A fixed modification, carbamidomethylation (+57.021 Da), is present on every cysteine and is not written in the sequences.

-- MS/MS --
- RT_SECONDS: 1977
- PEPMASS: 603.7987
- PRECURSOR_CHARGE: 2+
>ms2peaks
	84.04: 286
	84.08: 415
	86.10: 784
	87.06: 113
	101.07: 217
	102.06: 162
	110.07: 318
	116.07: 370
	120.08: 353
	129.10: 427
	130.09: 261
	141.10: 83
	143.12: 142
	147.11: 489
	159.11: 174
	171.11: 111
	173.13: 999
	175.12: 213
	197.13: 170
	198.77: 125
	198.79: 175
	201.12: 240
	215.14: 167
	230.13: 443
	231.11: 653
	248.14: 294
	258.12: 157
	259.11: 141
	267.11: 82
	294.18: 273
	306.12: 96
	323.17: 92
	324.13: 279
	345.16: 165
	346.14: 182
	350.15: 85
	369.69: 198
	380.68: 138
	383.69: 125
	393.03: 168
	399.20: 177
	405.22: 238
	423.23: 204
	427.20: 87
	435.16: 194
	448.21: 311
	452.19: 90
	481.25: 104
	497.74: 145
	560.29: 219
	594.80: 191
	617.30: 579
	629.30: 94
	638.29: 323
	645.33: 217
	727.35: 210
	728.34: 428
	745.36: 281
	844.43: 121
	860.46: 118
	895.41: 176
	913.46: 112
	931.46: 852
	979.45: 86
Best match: QFSVQGHEFK
Certainty: almost certain
PTMs: none
Molecular formula: C55H79N15O16
Theoretical neutral mass: 1205.5829 Da
Precursor mass error: -0.1 ppm
Explained intensity: 55%
Bond coverage: 8 of 9
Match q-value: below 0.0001
Neutral mass: 1205.583 Da
Stretches of unproven order: Q1-F2
Labelled peaks:
147.11: y1
294.18: y2
423.23: y3
560.29: y4
617.30: y5
745.36: y6
844.43: y7
931.46: y8
129.10: y1-H2O
130.09: y1-NH3
405.22: y3-H2O
727.35: y6-H2O
728.34: y6-NH3
913.46: y8-H2O
258.12: b2-H2O
259.11: b2-NH3
345.16: b3-H2O
346.14: b3-NH3
629.30: b6-H2O
383.69: b7-H2O 2+
895.41: b8-H2O
448.21: b8-H2O 2+
101.07: a1
248.14: a2
594.80: precursor-H2O 2+
267.11: internal HE
306.12: internal GHE-H2O
324.13: internal GHE
452.19: internal QGHE
84.04: immonium E-H2O
84.08: immonium K-NH3
102.06: immonium E
110.07: immonium H
120.08: immonium F

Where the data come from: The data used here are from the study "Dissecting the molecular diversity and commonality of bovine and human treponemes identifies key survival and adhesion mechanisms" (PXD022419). Sample conditions: organism: Treponema phagedenis; material: cell pellet. The protease here was trypsin. The peptides were measured on Q Exactive.